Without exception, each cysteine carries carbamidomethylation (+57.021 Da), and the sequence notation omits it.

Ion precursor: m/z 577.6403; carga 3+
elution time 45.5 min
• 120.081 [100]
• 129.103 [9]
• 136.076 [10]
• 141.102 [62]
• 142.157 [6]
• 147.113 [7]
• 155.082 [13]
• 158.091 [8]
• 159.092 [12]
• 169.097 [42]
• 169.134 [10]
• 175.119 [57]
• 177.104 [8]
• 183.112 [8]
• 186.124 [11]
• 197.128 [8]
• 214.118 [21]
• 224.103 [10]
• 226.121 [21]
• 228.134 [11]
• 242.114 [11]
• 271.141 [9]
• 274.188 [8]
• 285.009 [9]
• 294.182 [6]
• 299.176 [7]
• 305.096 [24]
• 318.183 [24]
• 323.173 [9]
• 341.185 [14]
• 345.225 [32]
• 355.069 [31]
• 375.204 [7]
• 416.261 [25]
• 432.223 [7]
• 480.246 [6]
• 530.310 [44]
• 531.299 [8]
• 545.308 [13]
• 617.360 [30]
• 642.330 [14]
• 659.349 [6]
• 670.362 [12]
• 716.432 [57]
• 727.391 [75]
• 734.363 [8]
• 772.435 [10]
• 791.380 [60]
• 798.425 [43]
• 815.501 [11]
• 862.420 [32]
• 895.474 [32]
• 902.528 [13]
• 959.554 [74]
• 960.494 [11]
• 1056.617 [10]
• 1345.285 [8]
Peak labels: 175.12: y1 +R; 274.19: y2 +V; 345.23: y3 +A; 416.26: y4 +A; 530.31: y5 +N; 734.36: y7 +GM(+15.99); 791.38: y8 +G; 862.42: y9 +A; 318.18: b3 +IGF; 545.31: b5 +IN; 772.44: b8 +VGA; 158.09: y1-NH3; 670.36: y7-CH4SO; 798.43: y9-CH4SO; 895.47: y10-CH4SO; 226.12: GAP internal; 228.13: VGA internal; 271.14: NVG internal; 375.20: FIN internal; 432.22: GFIN internal; 120.08: immonium F
Suggested sequence: IGFINVGAPAGGM(+15.99)NAAVR (99%)
Formula: C75H123N23O22S
Theoretical neutral mass: 1729.8934 Da
Share of listed intensity explained: 46%
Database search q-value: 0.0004
Protein: ATP-dependent 6-phosphofructokinase (SMACR_01314, A0A8S8ZWE2)
Taxon: Sordaria macrospora
Order not fixed by the main ion series: I1-F3, I4-N5, V6-A8, G12-M13
Likely co-fragmented peptide: VPGSVVSLIER (2+, m/z 578.34): 197.13: b2; 341.19: b4; 617.36: y5; 716.43: y6; 815.50: y7; 902.53: y8; 959.55: y9

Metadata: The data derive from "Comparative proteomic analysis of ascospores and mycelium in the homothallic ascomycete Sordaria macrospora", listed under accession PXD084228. The sample was obtained from Sordaria macrospora. Experimental condition: genotype: wild type; medium: SWG medium. The proteins had been digested by trypsin. Instrument: Q Exactive HF; fragmentation: HCD.